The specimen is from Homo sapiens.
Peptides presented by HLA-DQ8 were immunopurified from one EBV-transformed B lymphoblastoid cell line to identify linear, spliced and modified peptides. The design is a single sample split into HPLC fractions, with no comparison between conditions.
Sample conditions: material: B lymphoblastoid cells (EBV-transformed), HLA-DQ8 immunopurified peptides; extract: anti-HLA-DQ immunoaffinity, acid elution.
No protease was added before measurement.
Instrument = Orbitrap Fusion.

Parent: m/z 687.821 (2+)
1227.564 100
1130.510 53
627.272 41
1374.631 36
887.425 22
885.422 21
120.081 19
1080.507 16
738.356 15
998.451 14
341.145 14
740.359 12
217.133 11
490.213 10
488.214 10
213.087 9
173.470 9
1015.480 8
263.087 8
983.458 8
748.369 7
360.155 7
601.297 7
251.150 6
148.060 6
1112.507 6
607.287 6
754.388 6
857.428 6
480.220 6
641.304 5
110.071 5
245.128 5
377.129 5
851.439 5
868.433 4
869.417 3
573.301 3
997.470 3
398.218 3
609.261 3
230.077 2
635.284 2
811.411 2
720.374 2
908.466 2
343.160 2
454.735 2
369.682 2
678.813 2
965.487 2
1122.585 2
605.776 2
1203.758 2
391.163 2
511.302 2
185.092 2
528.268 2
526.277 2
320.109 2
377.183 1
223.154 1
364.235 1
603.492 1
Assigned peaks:
110.071	imm. H
120.081	imm. F
148.060	y1
185.092	internal PD-CO
213.087	internal PD
217.133	a2
223.154	internal IH-CO
230.077	internal GGD
245.128	b2
251.150	internal IH
263.087	y2
320.109	y3
341.145	internal PDQ
343.160	internal LGGD
360.155	b3
364.235	internal IHL
377.129	y4
391.163	internal DQF
398.218	internal FIH
488.214	b4
490.213	y5
511.302	internal FIHL
526.277	internal QFIH
528.268	b9^2+
601.297	internal PDQFI
605.776	b11-NH3^2+
607.287	a5
609.261	y6-H2O
627.272	y6
635.284	b5
678.813	p-H2O^2+
720.374	a6
738.356	internal PDQFIH
740.359	y7
748.369	b6
857.428	a7
869.417	y8-H2O
885.422	b7
887.425	y8
997.470	y9-H2O
998.451	y9-NH3
1015.480	y9
1112.507	y10-H2O
1130.510	y10
1374.631	p
Proposed peptide: FPDQFIHLGGDE
Confidence in the match: 0.99
Also possible: none in contention
Mods: none | Molecular formula: C63H87N15O20 | Calculated monoisotopic mass: 1373.6252 Da | Matched intensity: 69% | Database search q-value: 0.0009 | Precursor neutral mass: 1373.627 Da | Residues the ladder does not order: F1-P2